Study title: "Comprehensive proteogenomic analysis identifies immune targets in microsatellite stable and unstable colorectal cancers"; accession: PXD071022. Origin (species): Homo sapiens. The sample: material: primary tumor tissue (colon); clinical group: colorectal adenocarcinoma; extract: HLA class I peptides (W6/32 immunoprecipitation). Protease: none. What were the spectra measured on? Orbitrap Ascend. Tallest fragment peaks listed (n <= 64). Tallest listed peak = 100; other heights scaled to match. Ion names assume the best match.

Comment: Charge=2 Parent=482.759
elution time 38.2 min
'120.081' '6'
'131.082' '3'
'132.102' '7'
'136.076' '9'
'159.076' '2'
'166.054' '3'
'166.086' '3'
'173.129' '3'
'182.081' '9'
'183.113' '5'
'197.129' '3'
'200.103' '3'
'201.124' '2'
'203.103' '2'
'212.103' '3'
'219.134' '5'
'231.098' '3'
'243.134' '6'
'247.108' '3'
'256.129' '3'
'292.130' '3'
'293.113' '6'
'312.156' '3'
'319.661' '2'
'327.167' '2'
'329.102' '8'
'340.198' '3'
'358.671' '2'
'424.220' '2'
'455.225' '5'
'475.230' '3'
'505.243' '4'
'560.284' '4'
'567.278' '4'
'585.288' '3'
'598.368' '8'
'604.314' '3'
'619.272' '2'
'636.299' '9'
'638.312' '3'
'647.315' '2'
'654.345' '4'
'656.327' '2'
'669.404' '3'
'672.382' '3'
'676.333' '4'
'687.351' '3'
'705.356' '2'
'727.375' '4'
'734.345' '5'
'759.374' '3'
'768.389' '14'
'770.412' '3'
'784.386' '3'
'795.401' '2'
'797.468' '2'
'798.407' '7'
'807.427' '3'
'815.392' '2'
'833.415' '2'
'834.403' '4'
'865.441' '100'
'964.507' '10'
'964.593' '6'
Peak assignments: y8 (865.441) | y7 (768.389) | parent (964.507) | imm. Y (136.076) | y1 (132.102) | y2 (219.134) | internal PNKGY (560.284) | y6 (654.345) | internal PN (212.103) | b2 (197.129) | internal PNK (340.198) | y2-H2O (201.124) | internal PNKGYS (647.315) | y8-H2O^2 (424.220) | b8 (833.415)
Putative IDs:
  VPNKGYSSL [0.99]
Molecular formula: C43H69N11O14; Intensity explained: 48%; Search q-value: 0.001; Order not fixed by the main ion series: K4-S7